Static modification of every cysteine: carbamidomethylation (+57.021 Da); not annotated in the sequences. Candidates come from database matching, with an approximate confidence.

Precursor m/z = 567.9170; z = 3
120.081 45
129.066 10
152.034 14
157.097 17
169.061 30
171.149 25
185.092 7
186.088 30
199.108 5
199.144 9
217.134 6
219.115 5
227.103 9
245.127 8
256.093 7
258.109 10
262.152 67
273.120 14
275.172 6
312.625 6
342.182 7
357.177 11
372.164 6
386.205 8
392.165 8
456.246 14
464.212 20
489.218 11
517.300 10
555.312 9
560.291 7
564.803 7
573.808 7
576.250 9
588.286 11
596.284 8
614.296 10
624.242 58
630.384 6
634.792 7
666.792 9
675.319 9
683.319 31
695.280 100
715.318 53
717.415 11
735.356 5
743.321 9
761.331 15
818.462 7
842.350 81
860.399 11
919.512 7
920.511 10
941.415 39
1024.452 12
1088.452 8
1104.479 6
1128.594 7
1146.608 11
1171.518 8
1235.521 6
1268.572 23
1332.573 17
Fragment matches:
262.152 → y2 +SR
464.212 → y4 +SD
624.242 → y5 +C
312.625 → y5++
695.280 → y6 +A
842.350 → y7 +F
941.415 → y8 +V
1088.452 → y9 +M[Oxidation]
1235.521 → y10 +F
1332.573 → y11 +P
666.792 → y11++
715.318 → y12++ +P
186.088 → b2 +GQ
273.120 → b3 +S
614.296 → b6 +PPF
761.331 → b7 +M[Oxidation]
860.399 → b8 +V
1024.452 → y9-CH4SO
1171.518 → y10-CH4SO
1268.572 → y11-CH4SO
634.792 → y11-CH4SO++
683.319 → y12-CH4SO++
169.061 → b2-NH3
256.093 → b3-NH3
596.284 → b6-H2O
743.321 → b7-H2O
245.127 → a3
157.097 → internal SP-CO
185.092 → internal SP
219.115 → internal FA
342.182 → internal PPF
392.165 → internal PFM[Oxidation]
489.218 → internal PPFM[Oxidation]
588.286 → internal PPFM[Oxidation]V
735.356 → internal PPFM[Oxidation]VF
120.081 → Imm-F
Suggested sequence: GQSPPFM[Oxidation]VFACSDSR
Probability: 0.99
Modifications: oxidation on M7
Elemental formula: C72H108N20O24S2
Explained intensity: 76%
Measured neutral mass: 1700.729 Da
Order not shown by the fragments: G1-Q2, S12-D13, S14-R15
Looks chimeric with: VVEGAVPETTSLLEQK [z=3] - b2 199.144, y2 275.172, b5 456.246, y4 517.300, b6 555.312, y5 630.384, y6 717.415, y7 818.462, y8 919.512

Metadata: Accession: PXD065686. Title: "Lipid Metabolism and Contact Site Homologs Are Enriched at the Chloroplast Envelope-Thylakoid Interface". The sample material stems from Lathyrus oleraceus. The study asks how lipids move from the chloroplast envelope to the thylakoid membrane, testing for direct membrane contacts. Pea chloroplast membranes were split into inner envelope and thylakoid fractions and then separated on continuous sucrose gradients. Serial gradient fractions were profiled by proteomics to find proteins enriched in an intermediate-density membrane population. The sample: material: chloroplast membrane fraction; extract: sucrose gradient membrane fraction, in-gel tryptic digest. Enzyme used for proteolysis: trypsin. MS/MS acquired on Orbitrap Eclipse.